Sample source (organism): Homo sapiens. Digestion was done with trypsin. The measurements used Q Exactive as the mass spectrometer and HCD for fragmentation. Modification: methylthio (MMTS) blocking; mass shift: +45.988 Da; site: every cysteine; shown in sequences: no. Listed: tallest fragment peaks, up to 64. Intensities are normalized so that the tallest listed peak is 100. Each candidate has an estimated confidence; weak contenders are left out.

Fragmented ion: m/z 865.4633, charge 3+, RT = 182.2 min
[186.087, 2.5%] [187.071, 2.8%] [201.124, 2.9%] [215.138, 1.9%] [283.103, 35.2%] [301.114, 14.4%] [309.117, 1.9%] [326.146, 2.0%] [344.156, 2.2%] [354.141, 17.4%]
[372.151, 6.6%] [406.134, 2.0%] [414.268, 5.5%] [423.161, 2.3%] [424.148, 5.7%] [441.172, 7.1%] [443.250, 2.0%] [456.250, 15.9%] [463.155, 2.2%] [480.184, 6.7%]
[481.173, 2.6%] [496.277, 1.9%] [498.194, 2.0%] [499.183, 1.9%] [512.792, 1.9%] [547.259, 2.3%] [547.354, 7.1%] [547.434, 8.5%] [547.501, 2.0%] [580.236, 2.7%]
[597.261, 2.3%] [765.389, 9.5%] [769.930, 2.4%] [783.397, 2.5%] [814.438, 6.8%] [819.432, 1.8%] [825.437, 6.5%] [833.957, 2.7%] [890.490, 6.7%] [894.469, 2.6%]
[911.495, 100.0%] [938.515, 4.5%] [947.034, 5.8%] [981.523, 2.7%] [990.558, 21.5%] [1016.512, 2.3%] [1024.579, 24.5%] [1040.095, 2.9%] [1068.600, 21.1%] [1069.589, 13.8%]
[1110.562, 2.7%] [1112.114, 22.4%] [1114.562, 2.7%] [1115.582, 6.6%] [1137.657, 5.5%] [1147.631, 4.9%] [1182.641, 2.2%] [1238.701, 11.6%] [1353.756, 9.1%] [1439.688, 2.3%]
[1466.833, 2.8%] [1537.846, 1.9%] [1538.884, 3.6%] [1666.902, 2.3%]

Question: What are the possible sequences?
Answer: EGNASGVSLLEALDTILPPTRPTDK - almost certain, 99%

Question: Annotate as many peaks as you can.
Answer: 814.438 is y7+, 911.495 is y8+, 456.250 is y8++, 1024.579 is y9+, 512.792 is y9++, 1137.657 is y10+, 1238.701 is y11+, 1353.756 is y12+, 1466.833 is y13+, 1537.846 is y14+, 1666.902 is y15+, 833.957 is y15++, 890.490 is y16++, 947.034 is y17++, 990.558 is y18++, 1040.095 is y19++, 1068.600 is y20++, 1112.114 is y21++, 1147.631 is y22++, 187.071 is b2+, 301.114 is b3+, 372.151 is b4+, 894.469 is y8-NH3+, 825.437 is y15-NH3++, 938.515 is y17-NH3++, 283.103 is b3-H2O+, 354.141 is b4-H2O+, 441.172 is b5-H2O+, 498.194 is b6-H2O+, 499.183 is b6-NH3+, 597.261 is b7-H2O+, 1110.562 is b12-H2O+, 1439.688 is b15-H2O+, 344.156 is a4+, 186.087 is NA internal, 201.124 is SL internal, 215.138 is TI internal, 443.250 is SLLE internal

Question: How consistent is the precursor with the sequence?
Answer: Against the calculated m/z of 865.4606, the error is +3.1 ppm.

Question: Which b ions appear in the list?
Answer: b2, b3 and b4.